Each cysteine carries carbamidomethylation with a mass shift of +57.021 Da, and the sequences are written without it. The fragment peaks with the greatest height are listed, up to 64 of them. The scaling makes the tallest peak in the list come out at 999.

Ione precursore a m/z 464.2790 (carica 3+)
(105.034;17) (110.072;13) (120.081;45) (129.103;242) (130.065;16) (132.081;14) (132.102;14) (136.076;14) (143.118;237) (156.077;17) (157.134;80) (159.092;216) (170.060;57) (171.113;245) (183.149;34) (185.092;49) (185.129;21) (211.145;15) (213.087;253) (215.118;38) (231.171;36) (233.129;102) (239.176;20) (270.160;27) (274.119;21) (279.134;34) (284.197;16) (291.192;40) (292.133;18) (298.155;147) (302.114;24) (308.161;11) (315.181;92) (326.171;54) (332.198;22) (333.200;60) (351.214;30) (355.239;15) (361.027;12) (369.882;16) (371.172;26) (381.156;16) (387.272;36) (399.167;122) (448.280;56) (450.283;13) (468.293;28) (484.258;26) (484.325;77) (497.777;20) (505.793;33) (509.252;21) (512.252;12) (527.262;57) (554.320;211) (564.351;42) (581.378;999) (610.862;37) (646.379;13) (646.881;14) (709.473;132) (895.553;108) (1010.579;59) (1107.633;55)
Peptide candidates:
  VALPDWKPPRVL - 99%
Theoretical neutral mass: 1389.8133 Da
Error: +1.4 ppm
Intensity explained: 77%
Precursor neutral mass: 1389.815 Da
Order not shown by the fragments: none
Fragment matches: 132.102 y1, 231.171 y2, 387.272 y3, 484.325 y4, 581.378 y5, 291.192 y5^2, 709.473 y6, 355.239 y6^2, 895.553 y7, 448.280 y7^2, 1010.579 y8, 505.793 y8^2, 1107.633 y9, 554.320 y9^2, 369.882 y9^3, 610.862 y10^2, 646.379 y11^2, 171.113 b2, 284.197 b3, 564.351 y5-NH3, 143.118 a2, 157.134 AL-CO internal, 183.149 LP-CO internal, 185.092 PD-CO internal, 185.129 AL internal, 211.145 LP internal, 213.087 PD internal, 274.119 DW-CO internal, 302.114 DW internal, 315.181 WK internal, 326.171 LPD internal, 351.214 PPR internal, 399.167 PDW internal, 450.283 PPRV internal, 512.252 LPDW internal, 527.262 PDWK internal, 159.092 imm(W), 646.881 y11^2 13C

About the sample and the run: The sample derives from Macrostomum lignano. The proteins underwent Lys-N digestion. MS instrument: Q Exactive | fragmentation: HCD.